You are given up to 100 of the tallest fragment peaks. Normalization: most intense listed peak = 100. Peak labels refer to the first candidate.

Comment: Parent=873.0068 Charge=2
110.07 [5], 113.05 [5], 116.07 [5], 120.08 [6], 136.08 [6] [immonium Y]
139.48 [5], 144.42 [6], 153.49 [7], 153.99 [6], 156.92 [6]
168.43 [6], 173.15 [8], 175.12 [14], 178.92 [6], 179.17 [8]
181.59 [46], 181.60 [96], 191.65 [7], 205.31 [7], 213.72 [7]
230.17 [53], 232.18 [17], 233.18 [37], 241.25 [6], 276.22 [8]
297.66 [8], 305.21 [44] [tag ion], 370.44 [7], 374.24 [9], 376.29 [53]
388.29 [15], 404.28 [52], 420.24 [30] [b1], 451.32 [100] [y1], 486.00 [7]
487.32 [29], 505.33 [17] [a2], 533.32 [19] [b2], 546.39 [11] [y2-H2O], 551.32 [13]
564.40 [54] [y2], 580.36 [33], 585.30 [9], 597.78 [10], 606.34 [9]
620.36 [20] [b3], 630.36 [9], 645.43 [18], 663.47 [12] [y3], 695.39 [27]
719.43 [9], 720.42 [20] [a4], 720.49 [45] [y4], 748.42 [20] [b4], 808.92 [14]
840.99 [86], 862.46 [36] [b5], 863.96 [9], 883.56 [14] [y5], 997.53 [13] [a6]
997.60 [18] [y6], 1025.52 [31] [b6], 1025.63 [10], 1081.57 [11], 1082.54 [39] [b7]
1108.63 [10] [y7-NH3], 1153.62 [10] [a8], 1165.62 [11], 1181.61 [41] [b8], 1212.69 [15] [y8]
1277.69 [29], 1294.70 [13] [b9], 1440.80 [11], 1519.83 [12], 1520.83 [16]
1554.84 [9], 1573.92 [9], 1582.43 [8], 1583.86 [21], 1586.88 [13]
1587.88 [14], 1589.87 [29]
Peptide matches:
  [TMTpro]-S[Formyl]LSQNYGVLK[TMTpro] - 0.85
Molecular formula: C66[13C]14H131N15[15N]4O23
Calculated mass: 1744.0016 Da
Explained intensity: 39%
Bonds covered: 9 of 9
Protein match: Peroxiredoxin-2 (Prdx2, Q61171)
Order not shown by the fragments: none

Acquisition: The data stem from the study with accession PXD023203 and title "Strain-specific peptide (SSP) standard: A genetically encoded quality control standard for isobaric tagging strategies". Taxonomy: Mus musculus. Conditions of this sample: material: liver; mixed channels: liver from 8 mouse strains (129S1/SvImJ, A/J, C57BL/6J, CAST/EiJ, NOD/ShiLtJ, NZO/HlLtJ, PWK/PhJ, WSB/EiJ). Enzyme used for proteolysis: trypsin. The peptide ions were fragmented by HCD; the mass spectrometer was Orbitrap Eclipse.